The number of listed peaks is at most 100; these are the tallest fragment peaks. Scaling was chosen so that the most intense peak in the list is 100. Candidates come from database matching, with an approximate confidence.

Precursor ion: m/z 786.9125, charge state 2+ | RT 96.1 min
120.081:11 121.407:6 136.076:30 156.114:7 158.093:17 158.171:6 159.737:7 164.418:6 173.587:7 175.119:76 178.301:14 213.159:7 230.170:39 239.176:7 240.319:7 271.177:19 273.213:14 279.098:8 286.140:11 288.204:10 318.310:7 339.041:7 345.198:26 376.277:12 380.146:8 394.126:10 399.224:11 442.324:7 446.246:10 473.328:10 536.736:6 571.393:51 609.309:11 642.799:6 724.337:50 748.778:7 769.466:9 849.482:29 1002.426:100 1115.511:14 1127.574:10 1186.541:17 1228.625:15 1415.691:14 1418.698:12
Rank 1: (+229.16)-DTYDYDIAVLR (firm)
Elemental formula: C68[13C]4H110N15[15N]O23
Calculated monoisotopic mass: 1571.8034 Da
Matched intensity: 74%
Marked peaks: 136.076 (imm Y), 158.093 (y1-NH3), 175.119 (y1), 213.159 (int. VL), 230.170 (tag ion), 271.177 (y2-NH3), 279.098 (int. YD), 288.204 (y2), 345.198 (b1), 380.146 (int. TYD), 394.126 (int. DYD), 399.224 (int. DIAV), 446.246 (b2), 571.393 (y5), 609.309 (b3), 724.337 (b4), 849.482 (y7), 1002.426 (b6), 1115.511 (b7), 1127.574 (y9), 1186.541 (b8), 1228.625 (y10)

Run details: Organism of origin: Mus musculus. The sample: material: spinal cord, Triton X-100 insoluble fraction; extract: 0.5% Triton X-100 insoluble fraction. Protein cleavage by trypsin. The instrument was Orbitrap Fusion Lumos.